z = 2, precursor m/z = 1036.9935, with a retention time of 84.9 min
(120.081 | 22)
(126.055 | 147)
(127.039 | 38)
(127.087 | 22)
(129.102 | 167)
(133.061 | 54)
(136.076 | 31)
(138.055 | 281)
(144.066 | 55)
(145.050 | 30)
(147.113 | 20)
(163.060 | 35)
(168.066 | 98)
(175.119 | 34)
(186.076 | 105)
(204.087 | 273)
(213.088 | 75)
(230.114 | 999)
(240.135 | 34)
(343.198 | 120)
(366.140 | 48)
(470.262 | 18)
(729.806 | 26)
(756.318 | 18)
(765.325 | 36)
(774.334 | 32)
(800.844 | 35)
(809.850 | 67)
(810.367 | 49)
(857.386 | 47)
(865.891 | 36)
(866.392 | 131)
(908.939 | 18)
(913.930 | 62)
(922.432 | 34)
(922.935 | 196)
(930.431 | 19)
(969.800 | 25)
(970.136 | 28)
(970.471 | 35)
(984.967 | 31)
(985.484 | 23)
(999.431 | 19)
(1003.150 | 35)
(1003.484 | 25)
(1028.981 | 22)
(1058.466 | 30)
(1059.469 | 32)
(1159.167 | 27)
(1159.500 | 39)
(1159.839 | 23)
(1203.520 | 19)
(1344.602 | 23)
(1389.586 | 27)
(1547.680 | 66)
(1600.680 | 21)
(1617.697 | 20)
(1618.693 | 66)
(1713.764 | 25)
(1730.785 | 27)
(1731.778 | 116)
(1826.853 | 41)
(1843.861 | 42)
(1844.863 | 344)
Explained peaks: 230.11 y2, 343.20 y3, 213.09 y2-NH3, 133.06 y1, 857.39 b18-NH3++, 1843.86 b19, 865.89 b18++, 922.43 b19++, 1059.47 b10 isotope, 1058.47 b10, 1730.79 b18, 1617.70 b17
Top candidate: EEKPSATDAEGSADSAAIIPN - high
Modified residues: none | Calculated monoisotopic mass: 2071.9546 Da | Precursor mass error: +8.6 ppm | Peptide ends: one end was not made by the enzyme | Order not fixed by the main ion series: E1-E10, G11-A17

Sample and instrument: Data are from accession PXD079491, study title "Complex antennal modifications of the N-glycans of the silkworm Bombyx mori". The biological source of the sample is Bombyx mori. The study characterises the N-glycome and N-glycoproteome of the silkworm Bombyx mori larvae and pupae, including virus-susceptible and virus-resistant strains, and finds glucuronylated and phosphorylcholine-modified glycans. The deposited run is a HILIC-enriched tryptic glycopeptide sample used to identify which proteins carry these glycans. The sample: extract: HILIC glycopeptide enrichment, trypsin in-solution digest. The protease used was trypsin. Spectra were acquired by HCD fragmentation; the instrument was Q Exactive HF.